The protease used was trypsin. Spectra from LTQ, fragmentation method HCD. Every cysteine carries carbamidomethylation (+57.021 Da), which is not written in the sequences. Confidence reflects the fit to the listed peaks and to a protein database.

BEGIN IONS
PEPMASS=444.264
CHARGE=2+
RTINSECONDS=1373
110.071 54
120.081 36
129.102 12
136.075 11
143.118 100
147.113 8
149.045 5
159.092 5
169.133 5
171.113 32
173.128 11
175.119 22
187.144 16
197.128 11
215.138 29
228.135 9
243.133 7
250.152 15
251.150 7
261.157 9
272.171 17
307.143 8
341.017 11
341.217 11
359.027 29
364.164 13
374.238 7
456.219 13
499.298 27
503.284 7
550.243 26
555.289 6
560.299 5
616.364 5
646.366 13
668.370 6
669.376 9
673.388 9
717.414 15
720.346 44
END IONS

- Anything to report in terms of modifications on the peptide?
  None.

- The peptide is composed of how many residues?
  A total of 9 residues.

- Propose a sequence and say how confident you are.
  {"AVTLELGGK": "confident, 99%"}

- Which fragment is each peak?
  147.113 (y1), 261.157 (y3), 374.238 (y4), 503.284 (y5), 616.364 (y6), 717.414 (y7), 171.113 (b2), 129.102 (y1-H2O), 143.118 (a2), 228.135 (int. LGG)

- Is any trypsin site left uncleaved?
  There are none.

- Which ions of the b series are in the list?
  b2.